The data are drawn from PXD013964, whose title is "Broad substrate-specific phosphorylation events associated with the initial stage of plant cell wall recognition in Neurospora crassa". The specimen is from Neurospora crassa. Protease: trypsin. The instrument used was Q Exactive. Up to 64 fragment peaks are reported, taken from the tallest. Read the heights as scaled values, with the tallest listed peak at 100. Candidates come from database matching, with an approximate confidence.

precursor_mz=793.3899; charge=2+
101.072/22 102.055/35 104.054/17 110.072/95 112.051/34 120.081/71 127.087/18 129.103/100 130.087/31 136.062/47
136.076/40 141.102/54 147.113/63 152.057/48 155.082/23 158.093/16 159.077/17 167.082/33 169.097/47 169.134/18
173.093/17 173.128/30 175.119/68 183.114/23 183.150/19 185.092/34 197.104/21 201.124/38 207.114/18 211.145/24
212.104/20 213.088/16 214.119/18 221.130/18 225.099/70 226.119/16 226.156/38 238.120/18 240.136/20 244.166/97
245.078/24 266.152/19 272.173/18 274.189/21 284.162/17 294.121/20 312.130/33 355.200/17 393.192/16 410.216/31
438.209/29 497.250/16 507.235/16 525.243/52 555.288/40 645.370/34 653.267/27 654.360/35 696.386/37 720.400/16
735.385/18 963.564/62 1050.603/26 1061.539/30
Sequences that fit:
1. VNSHSPLVVGGQS[+79.9663]PK: 0.99
Modified residues: phosphorylation on S13
Backbone bonds with an ion: 7 of 14
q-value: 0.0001
Protein match: DNA repair protein rad5 (mus-41, Q7S1P9)
Location: 198-212
Neutral mass: 1584.765 Da
Stretches of unproven order: V1-N2, S3-H4, P6-L7, G10-S13
Peak identities: 101.072 = immonium Q, 110.072 = immonium H, 129.103 = y1-H2O, 130.087 = y1-NH3, 147.113 = y1, 214.119 = b2, 226.156 = y2-H2O, 244.166 = y2, 294.121 = SHS-H2O internal, 312.130 = SHS internal, 410.216 = a4, 438.209 = b4, 497.250 = a5, 507.235 = b5-H2O, 525.243 = b5, 555.288 = y6-H3PO4, 653.267 = y6, 654.360 = y7-H3PO4, 735.385 = b7, 963.564 = y10-H3PO4, 1050.603 = y11-H3PO4, 1061.539 = y10